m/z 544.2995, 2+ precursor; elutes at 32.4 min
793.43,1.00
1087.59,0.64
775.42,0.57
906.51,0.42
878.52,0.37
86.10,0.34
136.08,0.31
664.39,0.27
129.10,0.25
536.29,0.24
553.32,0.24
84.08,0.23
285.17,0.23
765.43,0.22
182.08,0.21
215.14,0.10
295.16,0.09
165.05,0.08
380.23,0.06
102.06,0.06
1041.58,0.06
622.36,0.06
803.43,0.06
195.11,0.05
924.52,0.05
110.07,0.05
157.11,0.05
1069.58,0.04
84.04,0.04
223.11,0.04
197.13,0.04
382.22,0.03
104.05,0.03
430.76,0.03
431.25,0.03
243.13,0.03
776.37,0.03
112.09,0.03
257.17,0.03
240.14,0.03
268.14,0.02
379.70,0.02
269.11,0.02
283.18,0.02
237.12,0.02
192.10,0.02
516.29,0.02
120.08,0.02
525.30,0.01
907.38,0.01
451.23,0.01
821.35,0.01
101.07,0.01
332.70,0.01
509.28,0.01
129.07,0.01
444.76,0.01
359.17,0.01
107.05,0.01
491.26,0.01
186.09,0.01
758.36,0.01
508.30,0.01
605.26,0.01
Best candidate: RQPPGKEIY
Probability correct: 99%
Modified residues: none
Formula: C49H78N14O14
Error: +2.1 ppm
Explained intensity: 81%
Backbone bonds with an ion: 7 of 8
Protein: Histone acetyltransferase KAT8 (KAT8, Q9H7Z6)
Protein positions: 233-241
Observed mass: 1086.584 Da
Fragment matches: y1+ (182.08); y2+ (295.16); y7+ (803.43); b2+ (285.17); b3+ (382.22); b4++ (240.14); b5+ (536.29); b6+ (664.39); b6++ (332.70); b7+ (793.43); b8+ (906.51); b2-NH3+ (268.14); b7-H2O+ (775.42); b8-H2O++ (444.76); a2+ (257.17); a7+ (765.43); a8+ (878.52); precursor+ (1087.59); internal-PP (195.11); internal-EI-CO (215.14); internal-EI (243.13); internal-PGK (283.18); internal-PGKEI (525.30); internal-PPGKEI (622.36); Imm-E-H2O (84.04); Imm-K-NH3 (84.08); Imm-L/I (86.10); Imm-Q (101.07); Imm-E (102.06); Imm-R-NH3 (112.09); Imm-Y (136.08)

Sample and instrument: Material from Homo sapiens was analysed. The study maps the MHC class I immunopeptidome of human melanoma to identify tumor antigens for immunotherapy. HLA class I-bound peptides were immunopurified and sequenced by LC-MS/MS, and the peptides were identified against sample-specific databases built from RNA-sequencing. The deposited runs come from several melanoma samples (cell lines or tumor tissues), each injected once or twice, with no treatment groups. Sample details: extract: MHC class I immunoprecipitated peptides. No enzymatic digestion preceded the measurement of these peptides. Recorded on orbitrap.